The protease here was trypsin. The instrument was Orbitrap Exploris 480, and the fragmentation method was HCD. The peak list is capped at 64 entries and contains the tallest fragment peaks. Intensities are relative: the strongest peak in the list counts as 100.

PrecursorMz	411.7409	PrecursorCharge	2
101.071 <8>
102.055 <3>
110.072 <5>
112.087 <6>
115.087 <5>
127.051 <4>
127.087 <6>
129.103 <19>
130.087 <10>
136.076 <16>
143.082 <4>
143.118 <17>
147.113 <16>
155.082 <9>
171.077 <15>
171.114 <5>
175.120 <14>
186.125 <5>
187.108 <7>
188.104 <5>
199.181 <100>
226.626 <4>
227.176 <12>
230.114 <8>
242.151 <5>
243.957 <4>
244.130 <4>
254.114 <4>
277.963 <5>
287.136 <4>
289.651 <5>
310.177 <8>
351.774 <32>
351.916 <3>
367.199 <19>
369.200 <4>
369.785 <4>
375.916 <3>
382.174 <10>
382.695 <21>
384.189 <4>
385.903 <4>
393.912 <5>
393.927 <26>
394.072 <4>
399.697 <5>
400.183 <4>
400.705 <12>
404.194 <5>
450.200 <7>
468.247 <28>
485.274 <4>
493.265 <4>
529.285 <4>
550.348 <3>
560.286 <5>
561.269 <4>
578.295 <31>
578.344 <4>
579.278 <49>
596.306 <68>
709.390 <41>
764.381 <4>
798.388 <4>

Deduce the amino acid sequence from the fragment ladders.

The precursor is at m/z 411.7409, its charge is 2+, and its neutral mass is 821.467 Da.

y series, C-terminal residue first, counted from water plus a proton (19.018):
y1 147.113: +128.095 = K
y2 310.177: +163.064 = Y
y3 367.199: +57.022 = G
y4 468.247: +101.048 = T
y5 596.306: +128.059 = Q
y6 709.390: +113.084 = L/I
End of the y ladder to MH+: 113.08 = L/I

LIQTGYK, calculated mass 821.465 Da, is the peptide that was matched. The mass differences alone cannot distinguish L from I.

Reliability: high, 99%
Peaks accounted for: {"imm Q": 101.07, "y1-H2O": 129.10, "y1-NH3": 130.09, "imm Y": 136.08, "y1": 147.11, "a2": 199.18, "b2": 227.18, "internal QT": 230.11, "internal IQ": 242.15, "internal QTG": 287.14, "y5-H2O^2+": 289.65, "y2": 310.18, "y3": 367.20, "internal QTGY": 450.20, "y4": 468.25, "y5-H2O": 578.30, "y5-NH3": 579.28, "y5": 596.31, "y6": 709.39}